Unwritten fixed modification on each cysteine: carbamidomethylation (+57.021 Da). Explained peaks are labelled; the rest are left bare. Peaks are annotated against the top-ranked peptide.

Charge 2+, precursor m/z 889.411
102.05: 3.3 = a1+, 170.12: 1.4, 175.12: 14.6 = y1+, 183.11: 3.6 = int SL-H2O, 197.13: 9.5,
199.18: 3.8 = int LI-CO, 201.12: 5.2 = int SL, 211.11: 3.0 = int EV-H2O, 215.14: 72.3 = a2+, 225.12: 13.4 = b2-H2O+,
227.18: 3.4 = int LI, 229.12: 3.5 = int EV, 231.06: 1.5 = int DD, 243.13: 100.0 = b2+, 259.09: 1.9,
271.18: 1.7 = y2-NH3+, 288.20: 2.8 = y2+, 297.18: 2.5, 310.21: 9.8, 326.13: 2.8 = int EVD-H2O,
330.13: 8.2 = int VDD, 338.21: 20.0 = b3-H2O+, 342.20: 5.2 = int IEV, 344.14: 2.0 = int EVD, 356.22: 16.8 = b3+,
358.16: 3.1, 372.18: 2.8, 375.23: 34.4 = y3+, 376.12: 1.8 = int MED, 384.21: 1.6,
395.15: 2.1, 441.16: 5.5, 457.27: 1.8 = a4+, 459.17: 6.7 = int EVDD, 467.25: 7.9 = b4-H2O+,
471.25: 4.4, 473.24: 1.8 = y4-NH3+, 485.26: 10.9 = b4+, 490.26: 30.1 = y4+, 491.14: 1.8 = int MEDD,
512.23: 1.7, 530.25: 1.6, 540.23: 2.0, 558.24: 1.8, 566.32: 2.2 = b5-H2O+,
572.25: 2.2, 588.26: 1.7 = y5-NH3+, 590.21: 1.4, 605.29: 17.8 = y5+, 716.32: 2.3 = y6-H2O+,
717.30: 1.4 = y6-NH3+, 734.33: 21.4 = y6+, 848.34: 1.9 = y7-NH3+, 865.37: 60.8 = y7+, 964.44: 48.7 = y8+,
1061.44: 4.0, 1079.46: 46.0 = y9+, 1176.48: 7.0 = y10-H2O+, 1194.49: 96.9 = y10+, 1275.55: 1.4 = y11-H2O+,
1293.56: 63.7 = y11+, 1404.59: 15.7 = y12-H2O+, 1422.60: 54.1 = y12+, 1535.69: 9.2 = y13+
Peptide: ELIEVDDVMEDDSLR, secure, 99%
Calculated mass: 1776.8088 Da
Explained intensity: 93%
Backbone bonds with an ion: 13 of 14
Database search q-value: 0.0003
Precursor neutral mass: 1776.807 Da
Order not shown by the fragments: E1-L2

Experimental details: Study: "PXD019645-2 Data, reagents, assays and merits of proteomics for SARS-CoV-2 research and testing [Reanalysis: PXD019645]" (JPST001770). Cleaved with trypsin. Analysis was carried out on Orbitrap Fusion Lumos.